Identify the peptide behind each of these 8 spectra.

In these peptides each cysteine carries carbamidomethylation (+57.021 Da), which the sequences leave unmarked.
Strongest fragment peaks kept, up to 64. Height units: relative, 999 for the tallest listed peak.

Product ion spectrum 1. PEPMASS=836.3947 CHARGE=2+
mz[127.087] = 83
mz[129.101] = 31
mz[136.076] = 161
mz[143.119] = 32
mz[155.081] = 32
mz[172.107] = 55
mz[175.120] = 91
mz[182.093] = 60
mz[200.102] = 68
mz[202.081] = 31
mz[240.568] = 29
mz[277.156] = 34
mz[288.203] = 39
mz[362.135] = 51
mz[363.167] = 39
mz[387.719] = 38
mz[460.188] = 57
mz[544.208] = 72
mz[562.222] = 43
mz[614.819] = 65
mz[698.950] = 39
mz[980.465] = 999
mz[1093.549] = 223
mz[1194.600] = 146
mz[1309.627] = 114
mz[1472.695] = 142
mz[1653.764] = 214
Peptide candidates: {"QAYDTLPYSESEIR": "very high, 99%"}
Molecular formula: C73H110N18O27
Bonds covered: 7 of 13
Protein match: 3-isopropylmalate dehydrogenase (leuB, Q51375)
Order taken from the database: Q1-A2, P7-E12
Fragment annotation:
mz[127.087] = 83 <?>
mz[129.101] = 31 <?>
mz[136.076] = 161 <imm Y>
mz[143.119] = 32 <?>
mz[155.081] = 32 <?>
mz[172.107] = 55 <a2>
mz[175.120] = 91 <y1>
mz[182.093] = 60 <b2-H2O>
mz[200.102] = 68 <b2>
mz[202.081] = 31 <?>
mz[240.568] = 29 <?>
mz[277.156] = 34 <?>
mz[288.203] = 39 <y2>
mz[362.135] = 51 <?>
mz[363.167] = 39 <b3>
mz[387.719] = 38 <?>
mz[460.188] = 57 <b4-H2O>
mz[544.208] = 72 <?>
mz[562.222] = 43 <b5-NH3>
mz[614.819] = 65 <?>
mz[698.950] = 39 <?>
mz[980.465] = 999 <y8>
mz[1093.549] = 223 <y9>
mz[1194.600] = 146 <y10>
mz[1309.627] = 114 <y11>
mz[1472.695] = 142 <y12>
mz[1653.764] = 214 <?>

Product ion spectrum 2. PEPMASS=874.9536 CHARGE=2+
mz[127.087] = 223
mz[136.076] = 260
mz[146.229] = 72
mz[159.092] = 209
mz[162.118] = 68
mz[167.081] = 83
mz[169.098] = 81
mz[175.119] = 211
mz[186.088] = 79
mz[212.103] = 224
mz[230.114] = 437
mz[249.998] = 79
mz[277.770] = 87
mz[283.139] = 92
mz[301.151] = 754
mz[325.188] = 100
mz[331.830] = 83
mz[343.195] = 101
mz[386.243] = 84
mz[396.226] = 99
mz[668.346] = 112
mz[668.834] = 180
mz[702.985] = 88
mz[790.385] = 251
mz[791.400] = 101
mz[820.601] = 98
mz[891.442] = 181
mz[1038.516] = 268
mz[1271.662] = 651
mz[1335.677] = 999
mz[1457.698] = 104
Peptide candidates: {"ASAAIPSLFTPVM[+15.9949]QGSR": "high, 90%"}
Molecular formula: C76H125N21O24S
Bonds covered: 7 of 16
Order taken from the database: A1-A3, P6-L8, P11-S16
Fragment annotation:
mz[127.087] = 223 <?>
mz[136.076] = 260 <?>
mz[146.229] = 72 <?>
mz[159.092] = 209 <?>
mz[162.118] = 68 <?>
mz[167.081] = 83 <?>
mz[169.098] = 81 <?>
mz[175.119] = 211 <y1>
mz[186.088] = 79 <internal-QG>
mz[212.103] = 224 <b3-H2O>
mz[230.114] = 437 <b3>
mz[249.998] = 79 <?>
mz[277.770] = 87 <?>
mz[283.139] = 92 <b4-H2O>
mz[301.151] = 754 <b4>
mz[325.188] = 100 <?>
mz[331.830] = 83 <?>
mz[343.195] = 101 <?>
mz[386.243] = 84 <?>
mz[396.226] = 99 <b5-H2O>
mz[668.346] = 112 <y12++>
mz[668.834] = 180 <?>
mz[702.985] = 88 <?>
mz[790.385] = 251 <y7>
mz[791.400] = 101 <?>
mz[820.601] = 98 <?>
mz[891.442] = 181 <y8>
mz[1038.516] = 268 <y9>
mz[1271.662] = 651 <?>
mz[1335.677] = 999 <y12>
mz[1457.698] = 104 <?>

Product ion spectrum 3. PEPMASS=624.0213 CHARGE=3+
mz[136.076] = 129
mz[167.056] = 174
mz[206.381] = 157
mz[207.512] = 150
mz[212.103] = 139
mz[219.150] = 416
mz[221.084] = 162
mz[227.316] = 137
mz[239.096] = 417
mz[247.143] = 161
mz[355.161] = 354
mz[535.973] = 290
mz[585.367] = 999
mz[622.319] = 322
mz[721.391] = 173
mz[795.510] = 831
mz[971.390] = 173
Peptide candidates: {"FVFVEVPEQPLPSLLR": "high, 90%"}
Molecular formula: C90H140N20O23
Bonds covered: 5 of 15
Order taken from the database: F1-V2, F3-E5, P7-Q9, P10-L11, P12-R16
Fragment annotation:
mz[136.076] = 129 <?>
mz[167.056] = 174 <?>
mz[206.381] = 157 <?>
mz[207.512] = 150 <?>
mz[212.103] = 139 <?>
mz[219.150] = 416 <a2>
mz[221.084] = 162 <?>
mz[227.316] = 137 <?>
mz[239.096] = 417 <?>
mz[247.143] = 161 <b2>
mz[355.161] = 354 <internal-PEQ>
mz[535.973] = 290 <?>
mz[585.367] = 999 <y5>
mz[622.319] = 322 <b5>
mz[721.391] = 173 <b6>
mz[795.510] = 831 <y7>
mz[971.390] = 173 <?>

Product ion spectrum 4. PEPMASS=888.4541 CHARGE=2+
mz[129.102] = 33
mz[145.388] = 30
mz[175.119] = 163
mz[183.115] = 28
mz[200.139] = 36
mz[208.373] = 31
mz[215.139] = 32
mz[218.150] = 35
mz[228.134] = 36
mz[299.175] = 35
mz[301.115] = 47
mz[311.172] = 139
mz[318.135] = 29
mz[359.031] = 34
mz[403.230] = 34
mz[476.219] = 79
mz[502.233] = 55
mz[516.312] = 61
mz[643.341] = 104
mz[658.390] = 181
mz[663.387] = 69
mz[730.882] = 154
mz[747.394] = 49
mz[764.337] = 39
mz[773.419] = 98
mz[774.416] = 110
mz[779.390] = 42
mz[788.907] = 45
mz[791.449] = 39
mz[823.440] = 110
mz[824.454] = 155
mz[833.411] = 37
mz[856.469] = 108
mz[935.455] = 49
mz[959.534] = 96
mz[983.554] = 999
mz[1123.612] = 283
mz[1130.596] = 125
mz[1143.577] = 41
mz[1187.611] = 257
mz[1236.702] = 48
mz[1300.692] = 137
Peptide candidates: {"VTQM[+15.9949]LGM[+15.9949]PLDAAEIVR": "very high, 99%"}
Molecular formula: C75H130N20O25S2
Bonds covered: 8 of 15
Protein match: Phenylalanine--tRNA ligase beta subunit (pheT, Q9I0A4)
Order taken from the database: V1-M4, P8-L9, E13-V15
Fragment annotation:
mz[129.102] = 33 <?>
mz[145.388] = 30 <?>
mz[175.119] = 163 <y1>
mz[183.115] = 28 <b2-H2O>
mz[200.139] = 36 <?>
mz[208.373] = 31 <?>
mz[215.139] = 32 <?>
mz[218.150] = 35 <?>
mz[228.134] = 36 <?>
mz[299.175] = 35 <?>
mz[301.115] = 47 <?>
mz[311.172] = 139 <b3-H2O>
mz[318.135] = 29 <?>
mz[359.031] = 34 <?>
mz[403.230] = 34 <?>
mz[476.219] = 79 <b4>
mz[502.233] = 55 <?>
mz[516.312] = 61 <y4>
mz[643.341] = 104 <?>
mz[658.390] = 181 <y6>
mz[663.387] = 69 <?>
mz[730.882] = 154 <?>
mz[747.394] = 49 <?>
mz[764.337] = 39 <?>
mz[773.419] = 98 <y7>
mz[774.416] = 110 <?>
mz[779.390] = 42 <y14-H2O++>
mz[788.907] = 45 <?>
mz[791.449] = 39 <?>
mz[823.440] = 110 <?>
mz[824.454] = 155 <?>
mz[833.411] = 37 <?>
mz[856.469] = 108 <?>
mz[935.455] = 49 <?>
mz[959.534] = 96 <?>
mz[983.554] = 999 <y9>
mz[1123.612] = 283 <y11-CH4SO>
mz[1130.596] = 125 <y10>
mz[1143.577] = 41 <?>
mz[1187.611] = 257 <y11>
mz[1236.702] = 48 <y12-CH4SO>
mz[1300.692] = 137 <y12>

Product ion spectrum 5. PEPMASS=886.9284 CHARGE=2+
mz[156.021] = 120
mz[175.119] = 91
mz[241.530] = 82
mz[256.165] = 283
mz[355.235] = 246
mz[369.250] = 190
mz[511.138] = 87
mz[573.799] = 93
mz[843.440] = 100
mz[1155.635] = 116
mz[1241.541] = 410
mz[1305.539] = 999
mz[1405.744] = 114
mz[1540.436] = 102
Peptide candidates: {"IAALVPM[+15.9949]EQAADDAGER": "high, 90%"}
Molecular formula: C73H121N21O28S
Bonds covered: 4 of 16
Order taken from the database: I1-A3, P6-E16
Fragment annotation:
mz[156.021] = 120 <?>
mz[175.119] = 91 <y1>
mz[241.530] = 82 <?>
mz[256.165] = 283 <b3>
mz[355.235] = 246 <internal-AALV>
mz[369.250] = 190 <b4>
mz[511.138] = 87 <?>
mz[573.799] = 93 <?>
mz[843.440] = 100 <?>
mz[1155.635] = 116 <?>
mz[1241.541] = 410 <y12-CH4SO>
mz[1305.539] = 999 <y12>
mz[1405.744] = 114 <?>
mz[1540.436] = 102 <?>

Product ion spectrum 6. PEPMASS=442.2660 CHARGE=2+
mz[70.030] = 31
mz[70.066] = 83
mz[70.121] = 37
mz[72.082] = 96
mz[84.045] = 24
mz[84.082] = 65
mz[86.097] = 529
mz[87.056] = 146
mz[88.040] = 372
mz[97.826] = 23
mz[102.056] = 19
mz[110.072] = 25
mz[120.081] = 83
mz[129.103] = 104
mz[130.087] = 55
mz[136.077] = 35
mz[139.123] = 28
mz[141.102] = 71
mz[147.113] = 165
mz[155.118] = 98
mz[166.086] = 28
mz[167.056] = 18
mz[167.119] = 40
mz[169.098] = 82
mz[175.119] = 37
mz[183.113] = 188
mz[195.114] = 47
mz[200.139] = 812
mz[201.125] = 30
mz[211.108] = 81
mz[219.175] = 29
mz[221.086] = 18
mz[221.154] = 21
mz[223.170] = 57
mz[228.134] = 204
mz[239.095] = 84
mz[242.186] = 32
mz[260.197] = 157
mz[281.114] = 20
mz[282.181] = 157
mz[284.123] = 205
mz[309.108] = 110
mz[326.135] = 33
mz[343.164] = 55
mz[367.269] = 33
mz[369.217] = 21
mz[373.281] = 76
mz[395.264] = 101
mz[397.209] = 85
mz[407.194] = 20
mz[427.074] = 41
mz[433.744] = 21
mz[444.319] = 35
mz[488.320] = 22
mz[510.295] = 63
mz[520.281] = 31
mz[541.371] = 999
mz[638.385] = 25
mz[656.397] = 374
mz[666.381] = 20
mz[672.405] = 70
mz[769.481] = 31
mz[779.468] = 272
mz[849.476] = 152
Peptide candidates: {"NLDPALLK": "very high, 99%"}
Molecular formula: C40H70N10O12
Bonds covered: 7 of 7
Protein match: Spermidine-binding periplasmic protein SpuE (spuE, Q9I6J0)
Order taken from the database: none
Fragment annotation:
mz[70.030] = 31 <?>
mz[70.066] = 83 <imm P>
mz[70.121] = 37 <?>
mz[72.082] = 96 <?>
mz[84.045] = 24 <?>
mz[84.082] = 65 <imm K-NH3>
mz[86.097] = 529 <imm L/I>
mz[87.056] = 146 <a1>
mz[88.040] = 372 <imm D>
mz[97.826] = 23 <?>
mz[102.056] = 19 <?>
mz[110.072] = 25 <?>
mz[120.081] = 83 <?>
mz[129.103] = 104 <y1-H2O>
mz[130.087] = 55 <y1-NH3>
mz[136.077] = 35 <?>
mz[139.123] = 28 <?>
mz[141.102] = 71 <internal-PA-CO>
mz[147.113] = 165 <y1>
mz[155.118] = 98 <?>
mz[166.086] = 28 <?>
mz[167.056] = 18 <?>
mz[167.119] = 40 <?>
mz[169.098] = 82 <internal-PA>
mz[175.119] = 37 <?>
mz[183.113] = 188 <?>
mz[195.114] = 47 <?>
mz[200.139] = 812 <a2>
mz[201.125] = 30 <?>
mz[211.108] = 81 <b2-NH3>
mz[219.175] = 29 <?>
mz[221.086] = 18 <?>
mz[221.154] = 21 <?>
mz[223.170] = 57 <?>
mz[228.134] = 204 <b2>
mz[239.095] = 84 <?>
mz[242.186] = 32 <y2-H2O>
mz[260.197] = 157 <y2>
mz[281.114] = 20 <?>
mz[282.181] = 157 <internal-PAL>
mz[284.123] = 205 <internal-DPA>
mz[309.108] = 110 <?>
mz[326.135] = 33 <b3-NH3>
mz[343.164] = 55 <b3>
mz[367.269] = 33 <?>
mz[369.217] = 21 <?>
mz[373.281] = 76 <y3>
mz[395.264] = 101 <internal-PALL>
mz[397.209] = 85 <internal-LDPA>
mz[407.194] = 20 <?>
mz[427.074] = 41 <?>
mz[433.744] = 21 <?>
mz[444.319] = 35 <y4>
mz[488.320] = 22 <?>
mz[510.295] = 63 <?>
mz[520.281] = 31 <?>
mz[541.371] = 999 <y5>
mz[638.385] = 25 <y6-H2O>
mz[656.397] = 374 <y6>
mz[666.381] = 20 <?>
mz[672.405] = 70 <?>
mz[769.481] = 31 <y7>
mz[779.468] = 272 <?>
mz[849.476] = 152 <?>

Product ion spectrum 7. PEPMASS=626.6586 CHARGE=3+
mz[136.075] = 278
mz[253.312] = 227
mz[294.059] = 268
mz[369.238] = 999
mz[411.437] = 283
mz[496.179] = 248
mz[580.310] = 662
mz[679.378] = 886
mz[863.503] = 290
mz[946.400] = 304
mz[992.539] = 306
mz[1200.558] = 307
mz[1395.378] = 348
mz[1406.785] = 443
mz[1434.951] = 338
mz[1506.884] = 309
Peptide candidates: {"IDNTSNQLEALVEIYR": "high, 90%"}
Molecular formula: C81H132N22O29
Bonds covered: 4 of 15
Protein match: DNA-directed RNA polymerase subunit beta (rpoB, Q51561)
Order taken from the database: I1-L8, A10-L11, E13-R16
Fragment annotation:
mz[136.075] = 278 <imm Y>
mz[253.312] = 227 <?>
mz[294.059] = 268 <?>
mz[369.238] = 999 <?>
mz[411.437] = 283 <?>
mz[496.179] = 248 <?>
mz[580.310] = 662 <y4>
mz[679.378] = 886 <y5>
mz[863.503] = 290 <y7>
mz[946.400] = 304 <?>
mz[992.539] = 306 <y8>
mz[1200.558] = 307 <?>
mz[1395.378] = 348 <?>
mz[1406.785] = 443 <?>
mz[1434.951] = 338 <?>
mz[1506.884] = 309 <?>

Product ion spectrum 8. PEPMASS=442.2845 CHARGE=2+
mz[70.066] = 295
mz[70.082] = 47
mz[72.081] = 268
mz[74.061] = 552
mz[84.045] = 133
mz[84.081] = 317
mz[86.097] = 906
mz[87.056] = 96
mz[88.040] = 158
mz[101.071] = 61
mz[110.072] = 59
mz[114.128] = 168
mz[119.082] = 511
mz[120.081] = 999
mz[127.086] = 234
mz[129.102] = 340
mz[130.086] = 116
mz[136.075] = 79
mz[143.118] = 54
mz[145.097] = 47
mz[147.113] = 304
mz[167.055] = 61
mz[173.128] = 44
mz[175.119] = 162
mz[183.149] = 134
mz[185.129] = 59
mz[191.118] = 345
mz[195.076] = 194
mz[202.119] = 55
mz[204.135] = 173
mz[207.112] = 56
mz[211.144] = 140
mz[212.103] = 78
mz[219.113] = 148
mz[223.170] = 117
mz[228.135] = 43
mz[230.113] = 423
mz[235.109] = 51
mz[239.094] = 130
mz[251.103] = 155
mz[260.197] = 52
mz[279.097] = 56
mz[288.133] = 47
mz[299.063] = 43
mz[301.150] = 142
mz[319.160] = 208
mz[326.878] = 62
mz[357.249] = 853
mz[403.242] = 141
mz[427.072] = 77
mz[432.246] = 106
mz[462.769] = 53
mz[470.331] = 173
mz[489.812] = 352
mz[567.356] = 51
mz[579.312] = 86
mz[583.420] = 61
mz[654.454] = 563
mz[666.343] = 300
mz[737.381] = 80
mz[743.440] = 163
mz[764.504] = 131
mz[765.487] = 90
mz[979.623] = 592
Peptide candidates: {"TQAILPLK": "very high, 99%"}
Molecular formula: C41H74N10O11
Bonds covered: 6 of 7
Protein match: DNA gyrase subunit B (gyrB, Q9I7C2)
Order taken from the database: T1-Q2
Fragment annotation:
mz[70.066] = 295 <imm P>
mz[70.082] = 47 <?>
mz[72.081] = 268 <?>
mz[74.061] = 552 <a1>
mz[84.045] = 133 <imm Q-NH3>
mz[84.081] = 317 <imm K-NH3>
mz[86.097] = 906 <imm L/I>
mz[87.056] = 96 <?>
mz[88.040] = 158 <?>
mz[101.071] = 61 <imm Q>
mz[110.072] = 59 <?>
mz[114.128] = 168 <?>
mz[119.082] = 511 <?>
mz[120.081] = 999 <?>
mz[127.086] = 234 <?>
mz[129.102] = 340 <y1-H2O>
mz[130.086] = 116 <y1-NH3>
mz[136.075] = 79 <?>
mz[143.118] = 54 <?>
mz[145.097] = 47 <?>
mz[147.113] = 304 <y1>
mz[167.055] = 61 <?>
mz[173.128] = 44 <?>
mz[175.119] = 162 <?>
mz[183.149] = 134 <?>
mz[185.129] = 59 <?>
mz[191.118] = 345 <?>
mz[195.076] = 194 <?>
mz[202.119] = 55 <a2>
mz[204.135] = 173 <?>
mz[207.112] = 56 <?>
mz[211.144] = 140 <?>
mz[212.103] = 78 <b2-H2O>
mz[219.113] = 148 <?>
mz[223.170] = 117 <?>
mz[228.135] = 43 <?>
mz[230.113] = 423 <b2>
mz[235.109] = 51 <?>
mz[239.094] = 130 <?>
mz[251.103] = 155 <?>
mz[260.197] = 52 <y2>
mz[279.097] = 56 <?>
mz[288.133] = 47 <?>
mz[299.063] = 43 <?>
mz[301.150] = 142 <b3>
mz[319.160] = 208 <?>
mz[326.878] = 62 <?>
mz[357.249] = 853 <y3>
mz[403.242] = 141 <?>
mz[427.072] = 77 <?>
mz[432.246] = 106 <?>
mz[462.769] = 53 <?>
mz[470.331] = 173 <y4>
mz[489.812] = 352 <?>
mz[567.356] = 51 <?>
mz[579.312] = 86 <?>
mz[583.420] = 61 <y5>
mz[654.454] = 563 <y6>
mz[666.343] = 300 <?>
mz[737.381] = 80 <?>
mz[743.440] = 163 <?>
mz[764.504] = 131 <?>
mz[765.487] = 90 <y7-NH3>
mz[979.623] = 592 <?>

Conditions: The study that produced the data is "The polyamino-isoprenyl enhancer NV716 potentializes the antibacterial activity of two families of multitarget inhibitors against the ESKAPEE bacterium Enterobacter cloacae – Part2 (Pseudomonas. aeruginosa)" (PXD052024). The sample analysed here came from Pseudomonas aeruginosa BWHPSA046. Protease for the digest: trypsin. Which instrument? Q Exactive Plus. Where isotope peaks gave a fragment's charge, it was converted to its singly charged m/z.